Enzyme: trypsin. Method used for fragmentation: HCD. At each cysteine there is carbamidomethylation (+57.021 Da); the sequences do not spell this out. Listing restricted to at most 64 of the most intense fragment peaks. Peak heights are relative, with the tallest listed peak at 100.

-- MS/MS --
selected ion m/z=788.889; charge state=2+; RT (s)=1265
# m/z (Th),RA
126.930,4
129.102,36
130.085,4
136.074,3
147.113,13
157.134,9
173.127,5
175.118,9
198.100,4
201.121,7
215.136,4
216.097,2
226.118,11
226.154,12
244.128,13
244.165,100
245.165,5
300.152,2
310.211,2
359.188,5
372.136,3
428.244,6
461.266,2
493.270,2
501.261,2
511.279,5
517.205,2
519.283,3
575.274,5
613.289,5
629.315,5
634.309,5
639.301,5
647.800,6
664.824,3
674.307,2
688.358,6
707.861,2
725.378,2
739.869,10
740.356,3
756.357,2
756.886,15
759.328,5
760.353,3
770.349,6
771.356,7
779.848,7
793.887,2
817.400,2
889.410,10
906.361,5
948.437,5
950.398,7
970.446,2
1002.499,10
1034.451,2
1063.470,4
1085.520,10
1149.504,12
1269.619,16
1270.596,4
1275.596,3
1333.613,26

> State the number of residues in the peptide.
Peptide length = 15 residues.

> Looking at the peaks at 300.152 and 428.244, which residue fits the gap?
With a residue mass of 128.095, lysine (K) matches the gap of 128.092.

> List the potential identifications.
AIDKM[+15.9949]IEMGAAADPK
ID confidence: 99%

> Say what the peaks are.
244.165 -> y2; 129.102 -> y1-H2O; 1333.613 -> b13; 756.886 -> precursor-CH4SO 2+; 147.113 -> y1; 244.128 -> int DK; 226.154 -> y2-H2O; 1149.504 -> y11; 1002.499 -> y10; 1085.520 -> y11-CH4SO; 889.410 -> y9; 157.134 -> a2; 428.244 -> b4; 688.358 -> b6; 629.315 -> y7; 575.274 -> y11 2+; 639.301 -> y12 2+; 359.188 -> y3; 511.279 -> b5-CH4SO; 948.437 -> b8; 130.085 -> y1-NH3; 760.353 -> y8; 817.400 -> b7; 501.261 -> y5; 300.152 -> b3